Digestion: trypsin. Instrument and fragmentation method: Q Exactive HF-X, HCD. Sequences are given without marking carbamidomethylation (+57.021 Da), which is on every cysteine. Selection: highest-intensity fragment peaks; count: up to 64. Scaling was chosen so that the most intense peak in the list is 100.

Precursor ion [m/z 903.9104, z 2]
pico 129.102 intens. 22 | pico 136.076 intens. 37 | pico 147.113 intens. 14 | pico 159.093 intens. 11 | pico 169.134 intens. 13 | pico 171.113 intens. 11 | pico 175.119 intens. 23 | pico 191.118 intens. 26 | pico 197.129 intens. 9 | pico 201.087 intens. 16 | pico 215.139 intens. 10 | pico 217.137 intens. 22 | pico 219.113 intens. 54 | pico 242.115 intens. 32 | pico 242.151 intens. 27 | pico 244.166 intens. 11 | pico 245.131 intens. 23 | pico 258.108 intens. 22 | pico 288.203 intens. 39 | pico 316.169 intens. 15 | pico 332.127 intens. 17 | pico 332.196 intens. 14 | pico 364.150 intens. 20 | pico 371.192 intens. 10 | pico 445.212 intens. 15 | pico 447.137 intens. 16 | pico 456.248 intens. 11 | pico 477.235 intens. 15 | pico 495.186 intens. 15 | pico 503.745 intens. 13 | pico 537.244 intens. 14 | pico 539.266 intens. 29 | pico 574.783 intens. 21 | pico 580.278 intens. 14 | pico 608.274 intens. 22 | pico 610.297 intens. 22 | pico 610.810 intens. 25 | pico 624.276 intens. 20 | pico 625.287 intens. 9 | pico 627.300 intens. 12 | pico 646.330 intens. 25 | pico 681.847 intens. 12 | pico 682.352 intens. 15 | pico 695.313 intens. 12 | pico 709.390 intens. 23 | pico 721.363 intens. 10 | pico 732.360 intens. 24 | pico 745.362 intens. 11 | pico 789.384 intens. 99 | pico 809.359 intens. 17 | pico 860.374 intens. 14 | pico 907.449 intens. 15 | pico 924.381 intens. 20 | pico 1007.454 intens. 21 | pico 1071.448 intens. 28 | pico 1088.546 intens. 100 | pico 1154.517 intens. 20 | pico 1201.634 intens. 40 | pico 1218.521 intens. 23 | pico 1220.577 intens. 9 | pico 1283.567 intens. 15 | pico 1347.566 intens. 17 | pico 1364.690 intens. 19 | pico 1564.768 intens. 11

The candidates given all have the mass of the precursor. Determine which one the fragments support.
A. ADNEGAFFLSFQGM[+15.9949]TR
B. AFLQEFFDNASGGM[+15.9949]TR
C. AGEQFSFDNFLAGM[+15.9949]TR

Candidate B, AFLQEFFDNASGGM[+15.9949]TR. Matches (b and y ions) = 2 for A, 11 for B and 2 for C.

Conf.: very high, 99%
Fragment annotation: 219.113 b2, 1071.448 y10, 191.118 a2, 175.119 y1, 1218.521 y11, 1007.454 y10-CH4SO, 624.276 y6, 1154.517 y11-CH4SO, 924.381 y9, 809.359 y8, 1347.566 y12, 1283.567 y12-CH4SO, 537.244 y5, 332.196 b3, 695.313 y7, 745.362 y8-CH4SO